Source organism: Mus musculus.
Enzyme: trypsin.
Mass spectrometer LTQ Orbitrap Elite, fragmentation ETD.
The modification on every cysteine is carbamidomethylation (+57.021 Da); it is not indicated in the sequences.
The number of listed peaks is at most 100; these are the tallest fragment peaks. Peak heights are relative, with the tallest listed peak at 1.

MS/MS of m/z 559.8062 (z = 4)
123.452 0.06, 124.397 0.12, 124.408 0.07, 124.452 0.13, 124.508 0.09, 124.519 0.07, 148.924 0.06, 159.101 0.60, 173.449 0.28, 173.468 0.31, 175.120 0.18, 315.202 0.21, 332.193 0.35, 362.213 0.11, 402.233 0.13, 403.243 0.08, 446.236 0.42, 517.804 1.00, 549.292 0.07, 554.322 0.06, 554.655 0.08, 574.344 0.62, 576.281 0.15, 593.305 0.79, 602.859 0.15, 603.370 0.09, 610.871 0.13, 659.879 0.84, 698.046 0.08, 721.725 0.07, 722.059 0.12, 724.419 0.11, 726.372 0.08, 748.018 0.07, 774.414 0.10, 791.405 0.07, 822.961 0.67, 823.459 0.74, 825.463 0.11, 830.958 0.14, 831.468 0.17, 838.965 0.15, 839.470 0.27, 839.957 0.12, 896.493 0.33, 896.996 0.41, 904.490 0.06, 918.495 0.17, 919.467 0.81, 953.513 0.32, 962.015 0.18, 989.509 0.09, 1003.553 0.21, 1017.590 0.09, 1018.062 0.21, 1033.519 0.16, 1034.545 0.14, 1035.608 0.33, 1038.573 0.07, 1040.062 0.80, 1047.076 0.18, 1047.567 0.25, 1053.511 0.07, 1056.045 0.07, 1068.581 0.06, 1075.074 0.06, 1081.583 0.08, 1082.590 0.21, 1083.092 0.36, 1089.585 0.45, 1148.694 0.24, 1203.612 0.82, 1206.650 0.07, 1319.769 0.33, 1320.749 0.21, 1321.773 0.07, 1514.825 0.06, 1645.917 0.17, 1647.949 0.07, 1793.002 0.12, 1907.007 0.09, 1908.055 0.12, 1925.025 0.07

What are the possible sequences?
1) GASVNFTPQNGITPLHIASRR (almost certain, 99%)

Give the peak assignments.
y1 175.12
z1 159.10
z2 315.20
z3 402.23
z6^2 362.21
z9^2 517.80
z10^2 574.34
z11^2 602.86
z12^2 659.88
z15^2 822.96
z16^2 896.49
z17^2 953.51
z19^3 698.05
z20^3 721.73
c4 332.19
c5 446.24
c6 593.31
c8 791.41
c9 919.47
c10 1033.52
c12 1203.61
c18^2 918.50
c19^2 962.02
c20^2 1040.06
z3+H 403.24
z6+H 724.42
z9+H 1035.61
z10+H 1148.69
z15+H 1645.92
z20^3 isotope 722.06
z15^2 isotope 823.46
z16^2 isotope 897.00

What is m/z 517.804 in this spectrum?
That's z9^2 at m/z 517.804, in other words the last 9 residues (TPLHIASRR), charge 2+.

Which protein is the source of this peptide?
Ankyrin-1 (Ank1, Q02357), residues 225 to 245.